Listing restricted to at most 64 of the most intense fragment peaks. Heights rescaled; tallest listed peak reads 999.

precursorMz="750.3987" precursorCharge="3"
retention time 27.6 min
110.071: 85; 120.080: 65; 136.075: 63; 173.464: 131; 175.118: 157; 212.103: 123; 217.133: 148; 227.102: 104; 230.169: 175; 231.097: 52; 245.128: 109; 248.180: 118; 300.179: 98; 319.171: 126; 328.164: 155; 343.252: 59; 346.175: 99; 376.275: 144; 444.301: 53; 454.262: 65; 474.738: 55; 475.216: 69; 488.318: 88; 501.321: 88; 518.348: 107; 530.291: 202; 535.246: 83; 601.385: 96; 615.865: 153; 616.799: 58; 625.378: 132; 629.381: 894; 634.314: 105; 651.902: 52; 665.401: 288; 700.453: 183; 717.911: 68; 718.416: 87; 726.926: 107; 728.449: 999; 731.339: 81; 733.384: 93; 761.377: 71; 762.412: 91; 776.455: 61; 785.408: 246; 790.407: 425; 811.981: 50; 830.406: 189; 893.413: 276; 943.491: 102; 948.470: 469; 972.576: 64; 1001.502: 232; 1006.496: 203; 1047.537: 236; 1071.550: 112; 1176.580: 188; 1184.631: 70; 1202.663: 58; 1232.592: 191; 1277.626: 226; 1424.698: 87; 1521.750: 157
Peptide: (+229.16)-LTGQVPFTEVYC(+57.02)HSLIR, 0.99
Calculated mass: 2248.1877 Da
Cleavages seen: 14 of 16
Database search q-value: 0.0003
Source protein: Valine--tRNA ligase, mitochondrial (CTHT_0011860, G0S102)
Protein's organism: Chaetomium thermophilum
Observed mass: 2248.174 Da
Order taken from the database: S14-I16
Marked peaks: imm. H = 110.071; imm. F = 120.080; imm. Y = 136.075; y1+ = 175.118; internal PF-CO = 217.133; tag ion = 230.169; internal TE = 231.097; internal PF = 245.128; internal PFT-H2O = 328.164; b1+ = 343.252; internal PFT = 346.175; b2+ = 444.301; y7++ = 474.738; internal PFTE = 475.216; y4+ = 488.318; b3+ = 501.321; a4+ = 601.385; y5+ = 625.378; b4+ = 629.381; a5+ = 700.453; b5+ = 728.449; y12++ = 761.377; y6+ = 785.408; y7+ = 948.470; b7+ = 972.576; y8+ = 1047.537; y9+ = 1176.580; b9+ = 1202.663; y10+ = 1277.626; y11+ = 1424.698; y12+ = 1521.750

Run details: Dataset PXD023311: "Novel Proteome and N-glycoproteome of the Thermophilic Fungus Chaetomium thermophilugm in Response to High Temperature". Organism: Thermochaetoides thermophila. Sample conditions: strain: CGMCC 3.17990; material: mycelium; medium: CCM medium; time: 3 days growth; temperature: 30, 50 and 55 °C mixed in one TMT set; fraction: 4. Proteins were subjected to digestion with trypsin. For these measurements the instrument was Q Exactive Plus and fragmentation was done by HCD.